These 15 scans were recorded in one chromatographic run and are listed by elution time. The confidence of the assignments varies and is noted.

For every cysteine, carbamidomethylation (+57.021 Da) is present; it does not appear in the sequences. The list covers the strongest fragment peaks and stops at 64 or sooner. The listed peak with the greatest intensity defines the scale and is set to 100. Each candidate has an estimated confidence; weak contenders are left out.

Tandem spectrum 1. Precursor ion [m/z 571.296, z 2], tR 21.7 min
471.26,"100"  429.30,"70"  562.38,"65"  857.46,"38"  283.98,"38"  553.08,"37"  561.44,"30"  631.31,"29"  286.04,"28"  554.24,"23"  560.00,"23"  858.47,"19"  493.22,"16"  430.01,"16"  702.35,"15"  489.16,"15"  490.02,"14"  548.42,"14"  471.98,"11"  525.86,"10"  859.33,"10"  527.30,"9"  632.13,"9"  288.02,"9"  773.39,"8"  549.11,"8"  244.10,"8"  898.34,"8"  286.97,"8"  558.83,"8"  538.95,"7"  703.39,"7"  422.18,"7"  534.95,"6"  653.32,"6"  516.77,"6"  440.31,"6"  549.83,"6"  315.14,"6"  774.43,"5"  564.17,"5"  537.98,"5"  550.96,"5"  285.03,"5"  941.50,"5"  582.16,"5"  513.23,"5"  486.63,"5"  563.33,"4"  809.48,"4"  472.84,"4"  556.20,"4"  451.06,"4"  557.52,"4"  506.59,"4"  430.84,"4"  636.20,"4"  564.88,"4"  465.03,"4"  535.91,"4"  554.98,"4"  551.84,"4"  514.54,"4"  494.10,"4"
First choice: EAPAAAAASSAPK, 99%
PTMs: none
Bonds covered: 8 of 12
Neutral mass: 1140.577 Da
Marked peaks: {"244.10": "y_2", "315.14": "y_3", "422.18": "b_5-H2O", "440.31": "b_5", "471.26": "y_11++ or y_5-H2O", "489.16": "y_5", "493.22": "b_6-H2O", "494.10": "b_6-H2O iso1", "562.38": "parent-H2O++", "564.17": "b_7-H2O", "582.16": "b_7", "631.31": "y_7", "632.13": "y_7 iso1", "653.32": "b_8", "702.35": "y_8", "703.39": "y_8 iso1", "773.39": "y_9", "774.43": "y_9 iso1", "898.34": "b_11", "941.50": "y_11"}

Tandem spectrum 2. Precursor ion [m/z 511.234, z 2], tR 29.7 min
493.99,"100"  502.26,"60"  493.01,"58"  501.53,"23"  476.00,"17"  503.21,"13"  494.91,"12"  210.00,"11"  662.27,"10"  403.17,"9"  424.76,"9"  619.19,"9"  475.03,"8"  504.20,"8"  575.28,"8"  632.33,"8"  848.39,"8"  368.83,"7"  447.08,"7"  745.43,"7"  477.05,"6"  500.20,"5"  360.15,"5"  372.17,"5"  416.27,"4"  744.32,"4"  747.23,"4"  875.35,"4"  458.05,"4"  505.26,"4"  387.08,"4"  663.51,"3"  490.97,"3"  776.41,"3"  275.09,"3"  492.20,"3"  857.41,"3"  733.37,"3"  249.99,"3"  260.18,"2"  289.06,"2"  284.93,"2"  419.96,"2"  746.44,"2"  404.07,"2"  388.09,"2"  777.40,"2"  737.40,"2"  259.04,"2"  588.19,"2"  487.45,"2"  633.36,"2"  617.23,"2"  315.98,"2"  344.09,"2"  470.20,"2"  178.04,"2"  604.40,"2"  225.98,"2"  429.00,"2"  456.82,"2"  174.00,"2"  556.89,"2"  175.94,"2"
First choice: [+42.0106]-MDASATGAGAK, 99%
PTMs: acetylation on the N-terminus
Bonds covered: 8 of 10
Neutral mass: 1020.453 Da
Marked peaks: {"275.09": "y_3", "289.06": "b_2", "360.15": "b_3", "403.17": "y_5", "404.07": "y_5 iso1", "424.76": "y_10++", "447.08": "b_4", "500.20": "b_5-H2O", "502.26": "parent-H2O++", "504.20": "y_6", "505.26": "y_6 iso1", "575.28": "y_7", "619.19": "b_6", "662.27": "y_8", "733.37": "y_9", "747.23": "b_8", "848.39": "y_10", "857.41": "b_10-H2O", "875.35": "b_10"}

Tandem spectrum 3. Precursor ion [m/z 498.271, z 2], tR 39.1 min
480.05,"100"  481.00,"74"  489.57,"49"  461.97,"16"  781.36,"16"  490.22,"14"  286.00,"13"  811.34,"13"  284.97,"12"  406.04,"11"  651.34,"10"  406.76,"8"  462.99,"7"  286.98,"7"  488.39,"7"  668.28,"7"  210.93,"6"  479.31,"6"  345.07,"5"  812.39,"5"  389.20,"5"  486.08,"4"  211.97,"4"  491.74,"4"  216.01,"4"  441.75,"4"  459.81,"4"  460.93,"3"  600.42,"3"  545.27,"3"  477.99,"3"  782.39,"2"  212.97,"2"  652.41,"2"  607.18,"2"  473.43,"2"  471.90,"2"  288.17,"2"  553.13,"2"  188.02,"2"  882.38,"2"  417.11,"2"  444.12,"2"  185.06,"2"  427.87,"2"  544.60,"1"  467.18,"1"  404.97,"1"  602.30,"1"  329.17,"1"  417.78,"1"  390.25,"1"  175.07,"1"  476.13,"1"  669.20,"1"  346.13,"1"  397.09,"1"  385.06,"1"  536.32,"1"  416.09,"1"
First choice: IACYVTIR, 99%
PTMs: only the fixed ones
Bonds covered: 5 of 7
Neutral mass: 994.527 Da
Marked peaks: {"345.07": "b_3", "389.20": "y_3", "390.25": "y_3 iso1", "406.04": "y_6++", "441.75": "y_7++", "488.39": "y_4", "489.57": "parent-H2O++", "607.18": "b_5", "651.34": "y_5", "652.41": "y_5 iso1", "811.34": "y_6", "812.39": "y_6 iso1"}

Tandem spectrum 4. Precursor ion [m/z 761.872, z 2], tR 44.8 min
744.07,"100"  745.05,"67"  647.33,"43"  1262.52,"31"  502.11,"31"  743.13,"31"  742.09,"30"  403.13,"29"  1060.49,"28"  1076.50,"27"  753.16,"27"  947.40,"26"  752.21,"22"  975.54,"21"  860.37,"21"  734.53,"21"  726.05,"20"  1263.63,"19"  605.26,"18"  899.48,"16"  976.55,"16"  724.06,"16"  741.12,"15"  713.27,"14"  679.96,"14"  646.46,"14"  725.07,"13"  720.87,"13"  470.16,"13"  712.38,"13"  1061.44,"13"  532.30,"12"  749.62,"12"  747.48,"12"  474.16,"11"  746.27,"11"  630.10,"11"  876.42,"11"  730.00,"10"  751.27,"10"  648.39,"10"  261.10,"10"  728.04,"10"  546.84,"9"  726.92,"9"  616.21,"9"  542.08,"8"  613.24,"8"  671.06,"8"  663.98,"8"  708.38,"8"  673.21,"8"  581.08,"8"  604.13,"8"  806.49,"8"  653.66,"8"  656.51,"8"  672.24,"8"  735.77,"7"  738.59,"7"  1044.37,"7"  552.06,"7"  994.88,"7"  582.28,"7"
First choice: FLGEESNVDATVGGK, 99%
PTMs: none
Bonds covered: 6 of 14
Neutral mass: 1521.729 Da
Marked peaks: {"261.10": "y_3 or b_2", "474.16": "y_10++", "532.30": "y_6", "647.33": "y_7", "648.39": "y_7 iso1", "860.37": "y_9", "876.42": "b_8", "947.40": "y_10", "1044.37": "b_10-H2O", "1076.50": "y_11", "1262.52": "y_13", "1263.63": "y_13 iso1"}

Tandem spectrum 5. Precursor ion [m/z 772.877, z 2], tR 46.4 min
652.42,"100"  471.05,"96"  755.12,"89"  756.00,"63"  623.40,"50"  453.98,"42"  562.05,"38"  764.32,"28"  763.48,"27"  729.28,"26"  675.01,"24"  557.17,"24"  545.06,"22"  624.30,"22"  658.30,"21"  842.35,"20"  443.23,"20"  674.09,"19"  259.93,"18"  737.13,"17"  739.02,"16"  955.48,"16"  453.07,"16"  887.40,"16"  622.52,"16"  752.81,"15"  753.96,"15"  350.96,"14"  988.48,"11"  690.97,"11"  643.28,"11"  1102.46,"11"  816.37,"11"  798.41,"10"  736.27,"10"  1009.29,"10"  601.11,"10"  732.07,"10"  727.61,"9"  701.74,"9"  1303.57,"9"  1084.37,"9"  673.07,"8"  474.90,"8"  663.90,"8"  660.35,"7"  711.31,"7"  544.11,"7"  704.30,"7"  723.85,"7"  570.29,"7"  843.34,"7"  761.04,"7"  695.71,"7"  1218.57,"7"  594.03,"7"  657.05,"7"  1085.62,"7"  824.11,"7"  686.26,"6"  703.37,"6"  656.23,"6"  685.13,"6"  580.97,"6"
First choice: GCDASVLLATNPGGGR, 90%
PTMs: only the fixed ones
Bonds covered: 6 of 15
Neutral mass: 1543.739 Da
Marked peaks: {"443.23": "y_5", "557.17": "y_6", "658.30": "y_7", "685.13": "b_7-H2O", "686.26": "b_7-NH3", "703.37": "b_7", "711.31": "y_8-H2O", "729.28": "y_8", "798.41": "b_8-H2O", "816.37": "b_8", "842.35": "y_9", "843.34": "y_9 iso1", "887.40": "b_9", "955.48": "y_10", "988.48": "b_10", "1084.37": "b_11-H2O", "1102.46": "b_11"}

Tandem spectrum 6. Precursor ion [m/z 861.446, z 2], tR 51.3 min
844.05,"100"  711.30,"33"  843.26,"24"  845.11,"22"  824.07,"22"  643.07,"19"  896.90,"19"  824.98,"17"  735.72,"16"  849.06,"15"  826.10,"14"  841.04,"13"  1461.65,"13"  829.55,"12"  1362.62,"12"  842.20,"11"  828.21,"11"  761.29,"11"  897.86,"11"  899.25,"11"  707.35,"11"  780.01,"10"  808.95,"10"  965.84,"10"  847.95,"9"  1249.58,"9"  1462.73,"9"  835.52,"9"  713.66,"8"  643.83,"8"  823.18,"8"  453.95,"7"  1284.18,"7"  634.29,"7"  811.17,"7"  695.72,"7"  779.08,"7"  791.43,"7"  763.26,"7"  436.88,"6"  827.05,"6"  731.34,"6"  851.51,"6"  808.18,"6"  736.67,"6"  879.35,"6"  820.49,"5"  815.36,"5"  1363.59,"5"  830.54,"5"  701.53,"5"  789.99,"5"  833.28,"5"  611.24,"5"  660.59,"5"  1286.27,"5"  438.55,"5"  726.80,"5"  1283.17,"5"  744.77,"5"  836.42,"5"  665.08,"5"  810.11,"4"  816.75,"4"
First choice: IRDEEGYPAFAIVNK, 45%; or IRDEEGYPAFALVNK, 45%
Neutral mass: 1720.877 Da
Marked peaks (first sequence): {"643.07": "b_5", "726.80": "y_13++", "1249.58": "b_11", "1362.62": "b_12", "1363.59": "b_12 iso1", "1461.65": "b_13", "1462.73": "b_13 iso1"}

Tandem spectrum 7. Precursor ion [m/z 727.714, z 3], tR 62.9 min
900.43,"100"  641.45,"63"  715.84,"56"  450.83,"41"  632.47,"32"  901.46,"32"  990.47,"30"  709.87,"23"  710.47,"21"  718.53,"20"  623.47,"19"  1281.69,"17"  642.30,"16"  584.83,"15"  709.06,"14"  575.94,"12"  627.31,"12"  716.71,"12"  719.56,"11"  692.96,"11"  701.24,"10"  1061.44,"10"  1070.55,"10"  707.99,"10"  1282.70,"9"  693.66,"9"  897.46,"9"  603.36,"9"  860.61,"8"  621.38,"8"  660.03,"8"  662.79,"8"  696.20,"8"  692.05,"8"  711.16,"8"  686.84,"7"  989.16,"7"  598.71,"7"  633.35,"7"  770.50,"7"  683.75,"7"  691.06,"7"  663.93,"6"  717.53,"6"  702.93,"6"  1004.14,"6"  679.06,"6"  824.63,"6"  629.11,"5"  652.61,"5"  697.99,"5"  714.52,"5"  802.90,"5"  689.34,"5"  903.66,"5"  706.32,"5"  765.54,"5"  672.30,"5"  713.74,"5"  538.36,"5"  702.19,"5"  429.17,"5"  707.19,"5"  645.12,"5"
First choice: SVLHAAWSASTGLPAETLVDR, 90%
PTMs: none
Bonds covered: 7 of 20
Neutral mass: 2180.120 Da
Marked peaks: {"450.83": "y_8++", "575.94": "b_12-H2O++", "584.83": "b_12++", "603.36": "y_5", "632.47": "b_13-H2O++", "641.45": "b_13++", "709.06": "y_14++", "765.54": "b_7", "897.46": "b_18++", "900.43": "y_8", "901.46": "y_8 iso1", "1004.14": "b_20++", "1070.55": "y_10", "1281.69": "b_13", "1282.70": "b_13 iso1"}

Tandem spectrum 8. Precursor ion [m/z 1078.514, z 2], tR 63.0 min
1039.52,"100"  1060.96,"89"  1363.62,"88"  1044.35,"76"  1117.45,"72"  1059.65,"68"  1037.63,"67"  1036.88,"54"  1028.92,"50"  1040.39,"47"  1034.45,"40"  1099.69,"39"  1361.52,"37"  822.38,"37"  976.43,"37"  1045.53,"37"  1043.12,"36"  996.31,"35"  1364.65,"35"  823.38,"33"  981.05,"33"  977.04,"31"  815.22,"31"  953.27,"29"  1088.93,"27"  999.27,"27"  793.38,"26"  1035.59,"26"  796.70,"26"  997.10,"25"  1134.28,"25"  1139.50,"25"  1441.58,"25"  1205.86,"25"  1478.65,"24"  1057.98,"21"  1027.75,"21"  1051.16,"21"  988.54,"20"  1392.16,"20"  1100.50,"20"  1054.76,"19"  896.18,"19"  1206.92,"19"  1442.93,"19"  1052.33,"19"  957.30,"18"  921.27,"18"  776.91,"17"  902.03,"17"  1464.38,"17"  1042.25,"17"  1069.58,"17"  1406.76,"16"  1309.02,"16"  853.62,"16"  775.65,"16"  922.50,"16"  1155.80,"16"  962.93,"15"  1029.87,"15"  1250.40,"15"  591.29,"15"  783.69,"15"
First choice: STLFAASDPQVPEYCETLK, 60%
Neutral mass: 2155.013 Da
Marked peaks: {"591.29": "b_6", "793.38": "b_8", "1039.52": "y_8", "1040.39": "y_8 iso1", "1069.58": "parent-H2O++", "1117.45": "b_11", "1363.62": "y_11", "1364.65": "y_11 iso1", "1478.65": "y_12"}

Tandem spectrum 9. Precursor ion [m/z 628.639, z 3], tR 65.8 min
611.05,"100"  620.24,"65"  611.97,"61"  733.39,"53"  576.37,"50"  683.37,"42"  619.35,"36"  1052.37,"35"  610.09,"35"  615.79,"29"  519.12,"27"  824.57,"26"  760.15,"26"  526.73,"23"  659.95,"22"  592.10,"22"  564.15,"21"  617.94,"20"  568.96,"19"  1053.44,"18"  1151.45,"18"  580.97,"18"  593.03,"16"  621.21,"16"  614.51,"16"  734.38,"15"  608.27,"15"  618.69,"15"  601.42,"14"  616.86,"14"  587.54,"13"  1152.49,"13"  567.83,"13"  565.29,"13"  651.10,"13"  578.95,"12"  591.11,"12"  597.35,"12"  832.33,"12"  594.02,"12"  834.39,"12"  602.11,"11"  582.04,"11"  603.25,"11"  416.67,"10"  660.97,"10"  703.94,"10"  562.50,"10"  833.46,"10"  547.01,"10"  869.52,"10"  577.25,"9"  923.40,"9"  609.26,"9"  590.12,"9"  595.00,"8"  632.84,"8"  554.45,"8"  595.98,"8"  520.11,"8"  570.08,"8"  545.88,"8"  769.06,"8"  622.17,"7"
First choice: FAEINNAYEVLTDQEK, 99%
PTMs: none
Bonds covered: 7 of 15
Neutral mass: 1882.895 Da
Marked peaks: {"416.67": "y_7++", "519.12": "y_4", "520.11": "y_4 iso1", "526.73": "b_9++", "576.37": "b_10++", "620.24": "y_5", "621.21": "y_5 iso1", "632.84": "b_11++", "683.37": "b_12++", "733.39": "y_6", "734.38": "y_6 iso1", "769.06": "y_13++", "832.33": "y_7", "869.52": "b_15++", "923.40": "b_8", "1052.37": "b_9", "1053.44": "b_9 iso1", "1151.45": "b_10", "1152.49": "b_10 iso1"}

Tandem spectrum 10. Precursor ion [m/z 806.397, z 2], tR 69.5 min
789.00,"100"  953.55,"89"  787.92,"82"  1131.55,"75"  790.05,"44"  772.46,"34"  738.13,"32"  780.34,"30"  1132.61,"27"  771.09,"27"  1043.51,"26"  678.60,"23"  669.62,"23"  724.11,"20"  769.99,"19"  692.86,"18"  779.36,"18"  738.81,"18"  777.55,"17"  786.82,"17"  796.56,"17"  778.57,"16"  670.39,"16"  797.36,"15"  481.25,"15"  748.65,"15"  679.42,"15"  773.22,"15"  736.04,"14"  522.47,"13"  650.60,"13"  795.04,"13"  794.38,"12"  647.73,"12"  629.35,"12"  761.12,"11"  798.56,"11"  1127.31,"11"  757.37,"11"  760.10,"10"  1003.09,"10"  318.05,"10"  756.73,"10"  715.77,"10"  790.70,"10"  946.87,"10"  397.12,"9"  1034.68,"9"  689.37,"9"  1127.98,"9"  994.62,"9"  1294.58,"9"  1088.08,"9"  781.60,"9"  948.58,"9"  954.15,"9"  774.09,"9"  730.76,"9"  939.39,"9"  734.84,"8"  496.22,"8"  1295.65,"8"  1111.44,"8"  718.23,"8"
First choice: MWYPVYSPLVNDK, 90%
PTMs: none
Bonds covered: 4 of 12
Neutral mass: 1610.779 Da
Marked peaks: {"318.05": "b_2", "481.25": "b_3", "772.46": "y_7", "1034.68": "y_9", "1131.55": "y_10", "1132.61": "y_10 iso1", "1294.58": "y_11", "1295.65": "y_11 iso1"}

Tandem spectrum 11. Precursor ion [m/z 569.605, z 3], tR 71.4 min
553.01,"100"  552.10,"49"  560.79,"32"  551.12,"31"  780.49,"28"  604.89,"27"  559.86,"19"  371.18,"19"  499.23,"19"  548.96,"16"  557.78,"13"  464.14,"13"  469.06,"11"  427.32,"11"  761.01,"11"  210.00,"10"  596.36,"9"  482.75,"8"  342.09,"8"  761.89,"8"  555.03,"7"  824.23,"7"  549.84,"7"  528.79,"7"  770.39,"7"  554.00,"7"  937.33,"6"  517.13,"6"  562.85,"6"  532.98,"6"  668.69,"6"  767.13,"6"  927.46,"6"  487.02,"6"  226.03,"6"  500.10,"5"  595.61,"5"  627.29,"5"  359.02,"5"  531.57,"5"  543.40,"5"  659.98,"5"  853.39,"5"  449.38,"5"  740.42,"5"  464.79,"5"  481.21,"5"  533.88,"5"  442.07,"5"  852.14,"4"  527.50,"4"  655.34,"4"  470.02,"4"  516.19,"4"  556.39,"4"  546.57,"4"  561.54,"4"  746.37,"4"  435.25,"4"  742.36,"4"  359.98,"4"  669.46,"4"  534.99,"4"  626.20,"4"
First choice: DAYDDMLLDGVQPVR, 90%
PTMs: none
Bonds covered: 6 of 14
Neutral mass: 1705.793 Da
Marked peaks: {"371.18": "y_3", "469.06": "b_8++", "499.23": "y_4", "500.10": "y_4 iso1", "552.10": "a_5", "604.89": "b_11++", "655.34": "y_6", "761.01": "y_13++", "770.39": "y_7", "824.23": "b_7", "937.33": "b_8"}

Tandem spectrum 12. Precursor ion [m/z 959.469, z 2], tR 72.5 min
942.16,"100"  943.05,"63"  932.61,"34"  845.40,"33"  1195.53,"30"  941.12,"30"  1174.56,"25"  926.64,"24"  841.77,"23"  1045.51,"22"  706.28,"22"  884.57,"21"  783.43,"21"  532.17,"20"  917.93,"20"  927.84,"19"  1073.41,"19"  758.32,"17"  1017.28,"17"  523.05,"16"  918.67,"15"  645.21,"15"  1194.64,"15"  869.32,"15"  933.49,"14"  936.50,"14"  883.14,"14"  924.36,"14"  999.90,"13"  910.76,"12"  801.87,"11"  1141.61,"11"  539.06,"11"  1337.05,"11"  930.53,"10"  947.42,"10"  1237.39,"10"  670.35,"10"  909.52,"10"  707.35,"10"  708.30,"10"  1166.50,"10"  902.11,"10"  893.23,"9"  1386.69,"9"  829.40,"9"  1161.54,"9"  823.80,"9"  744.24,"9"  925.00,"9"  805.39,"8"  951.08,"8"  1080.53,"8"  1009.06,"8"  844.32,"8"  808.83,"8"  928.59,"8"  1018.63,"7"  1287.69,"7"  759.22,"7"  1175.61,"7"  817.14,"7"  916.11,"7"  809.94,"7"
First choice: DCINQIESLSLLENNR, 99%
PTMs: only the fixed ones
Bonds covered: 8 of 15
Neutral mass: 1916.923 Da
Marked peaks: {"532.17": "y_4", "645.21": "y_5", "744.24": "b_6", "758.32": "y_6", "759.22": "y_6 iso1", "845.40": "y_7", "902.11": "y_15++", "1045.51": "y_9", "1073.41": "b_9", "1174.56": "y_10", "1175.61": "y_10 iso1", "1287.69": "y_11", "1386.69": "b_12"}

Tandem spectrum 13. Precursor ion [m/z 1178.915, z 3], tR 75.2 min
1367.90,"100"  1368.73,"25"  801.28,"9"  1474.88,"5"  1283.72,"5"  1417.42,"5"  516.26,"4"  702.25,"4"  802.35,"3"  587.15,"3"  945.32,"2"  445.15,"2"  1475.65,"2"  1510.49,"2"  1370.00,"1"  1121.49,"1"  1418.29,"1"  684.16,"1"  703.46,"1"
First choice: [+42.0106]-STDVAADVPAPEVEVTADPVVETTAEAAAGDAKPAK, 60%
Neutral mass: 3533.723 Da
Marked peaks: {"445.15": "b_4", "516.26": "b_5", "587.15": "b_6", "702.25": "b_7", "801.28": "b_8", "802.35": "b_8 iso1", "1367.90": "y_28++", "1417.42": "y_29++", "1474.88": "y_30++"}

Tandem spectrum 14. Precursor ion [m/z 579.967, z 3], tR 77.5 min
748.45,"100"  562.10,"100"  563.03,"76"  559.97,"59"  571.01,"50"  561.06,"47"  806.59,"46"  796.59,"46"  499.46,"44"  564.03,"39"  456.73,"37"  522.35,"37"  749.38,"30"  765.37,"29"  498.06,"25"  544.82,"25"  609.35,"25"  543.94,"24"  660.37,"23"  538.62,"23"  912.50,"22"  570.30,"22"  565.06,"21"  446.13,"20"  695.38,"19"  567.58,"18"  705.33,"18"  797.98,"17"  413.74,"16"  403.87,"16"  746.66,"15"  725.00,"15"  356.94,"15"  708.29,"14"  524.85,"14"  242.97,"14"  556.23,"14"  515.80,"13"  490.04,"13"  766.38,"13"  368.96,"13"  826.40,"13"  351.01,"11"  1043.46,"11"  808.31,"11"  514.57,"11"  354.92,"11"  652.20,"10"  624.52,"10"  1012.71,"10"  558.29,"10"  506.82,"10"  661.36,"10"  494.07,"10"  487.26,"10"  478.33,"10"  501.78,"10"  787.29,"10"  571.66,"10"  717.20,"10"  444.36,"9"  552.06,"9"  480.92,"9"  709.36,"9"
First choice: EIPGNAIMFGVYEAVK, 90%
PTMs: none
Bonds covered: 8 of 15
Neutral mass: 1736.879 Da
Marked peaks: {"354.92": "y_6++", "413.74": "b_8++", "446.13": "y_4", "456.73": "y_8++", "487.26": "b_9++", "515.80": "b_10++", "522.35": "y_9++", "609.35": "y_5", "695.38": "b_7", "708.29": "y_6", "748.45": "y_14++", "765.37": "y_7", "766.38": "y_7 iso1", "796.59": "b_15++", "826.40": "b_8", "912.50": "y_8", "1043.46": "y_9"}

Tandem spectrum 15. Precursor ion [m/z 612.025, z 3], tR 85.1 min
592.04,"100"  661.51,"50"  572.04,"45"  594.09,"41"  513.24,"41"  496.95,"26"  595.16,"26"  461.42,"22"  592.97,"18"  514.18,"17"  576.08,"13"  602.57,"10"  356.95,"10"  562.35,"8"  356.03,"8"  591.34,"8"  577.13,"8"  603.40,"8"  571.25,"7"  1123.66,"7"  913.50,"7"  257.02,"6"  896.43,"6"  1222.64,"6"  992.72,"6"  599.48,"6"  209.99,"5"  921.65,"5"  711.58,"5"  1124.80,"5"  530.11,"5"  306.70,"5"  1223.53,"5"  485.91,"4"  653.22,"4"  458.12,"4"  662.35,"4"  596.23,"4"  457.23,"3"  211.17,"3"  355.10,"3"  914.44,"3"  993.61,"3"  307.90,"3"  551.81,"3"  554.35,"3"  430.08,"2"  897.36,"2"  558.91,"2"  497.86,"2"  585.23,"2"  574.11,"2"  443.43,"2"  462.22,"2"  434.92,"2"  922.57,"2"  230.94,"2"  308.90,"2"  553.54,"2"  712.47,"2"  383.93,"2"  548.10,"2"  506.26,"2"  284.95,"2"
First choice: VNMILDNLPLVVPIQR, 90%
PTMs: none
Bonds covered: 6 of 15
Neutral mass: 1833.053 Da
Marked peaks: {"306.70": "y_5++", "356.03": "y_6++", "457.23": "b_8++", "458.12": "b_4", "461.42": "y_8++", "496.95": "b_9-H2O++", "513.24": "y_4", "514.18": "y_4 iso1", "562.35": "b_10++", "571.25": "b_5", "661.51": "b_12++", "896.43": "b_8-NH3", "897.36": "b_8-NH3 iso1", "913.50": "b_8", "914.44": "b_8 iso1", "921.65": "y_8", "922.57": "y_8 iso1", "1123.66": "b_10", "1124.80": "b_10 iso1", "1222.64": "b_11", "1223.53": "b_11 iso1"}

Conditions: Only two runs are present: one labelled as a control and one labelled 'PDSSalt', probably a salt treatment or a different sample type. Digestion was done with trypsin. The fragments were produced by CID. Fragment m/z values are accurate only to about 0.5.